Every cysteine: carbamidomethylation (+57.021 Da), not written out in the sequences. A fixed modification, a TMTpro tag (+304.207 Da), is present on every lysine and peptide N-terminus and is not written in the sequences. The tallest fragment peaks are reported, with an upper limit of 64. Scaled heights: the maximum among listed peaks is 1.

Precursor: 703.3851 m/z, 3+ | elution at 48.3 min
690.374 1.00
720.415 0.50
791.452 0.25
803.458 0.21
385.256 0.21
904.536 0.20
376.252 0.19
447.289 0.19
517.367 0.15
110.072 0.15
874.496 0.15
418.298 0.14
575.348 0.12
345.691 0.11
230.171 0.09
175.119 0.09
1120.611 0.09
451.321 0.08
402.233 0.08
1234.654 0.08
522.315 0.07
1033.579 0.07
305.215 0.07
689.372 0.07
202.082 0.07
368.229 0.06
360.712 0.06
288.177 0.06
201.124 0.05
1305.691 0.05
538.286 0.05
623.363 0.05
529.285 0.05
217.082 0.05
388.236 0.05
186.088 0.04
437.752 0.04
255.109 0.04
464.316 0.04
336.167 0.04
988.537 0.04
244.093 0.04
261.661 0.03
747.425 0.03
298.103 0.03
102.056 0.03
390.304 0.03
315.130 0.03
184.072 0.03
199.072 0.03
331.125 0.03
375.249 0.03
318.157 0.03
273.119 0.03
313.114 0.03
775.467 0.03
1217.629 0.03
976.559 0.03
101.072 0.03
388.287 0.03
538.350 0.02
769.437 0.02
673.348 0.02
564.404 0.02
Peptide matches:
#1 AAQDIANSELAPTHPIR (99%)
Mods: only the fixed ones | Elemental formula: C85[13C]7H151N25[15N]2O29 | Calculated mass: 2107.1347 Da | Precursor error: -0.6 ppm | Explained intensity: 78% | Backbone bonds with an ion: 15 of 16 | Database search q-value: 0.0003 | Observed mass: 2107.133 Da | Residues whose order the peaks leave open: P15-I16
Peak identities:
y1 175.12
y3 385.26
y4 522.32
y4^2+ 261.66
y5 623.36
y6 720.42
y6^2+ 360.71
y7 791.45
y8 904.54
y9 1033.58
y10 1120.61
y11 1234.65
y12 1305.69
b1 376.25
b2 447.29
b3 575.35
b4 690.37
b5 803.46
b6 874.50
b7 988.54
y3-NH3 368.23
y11-NH3 1217.63
b4-NH3 673.35
a5 775.47
int(NS-H2O) 184.07
int(AN) 186.09
int(SE-H2O) 199.07
int(NS) 202.08
int(SE) 217.08
int(QD) 244.09
int(ANS-H2O) 255.11
int(ANS) 273.12
int(NSE-H2O) 313.11
int(AQD) 315.13
int(PTH-H2O) 318.16
int(NSE) 331.13
int(PTH) 336.17
imm Q 101.07
imm E 102.06
imm H 110.07
cleaved tag 305.22

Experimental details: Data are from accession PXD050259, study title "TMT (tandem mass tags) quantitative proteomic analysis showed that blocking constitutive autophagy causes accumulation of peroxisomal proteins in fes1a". Species: Arabidopsis thaliana. The peptides result from digestion with trypsin. Instrument = Q Exactive HF; fragmentation = HCD.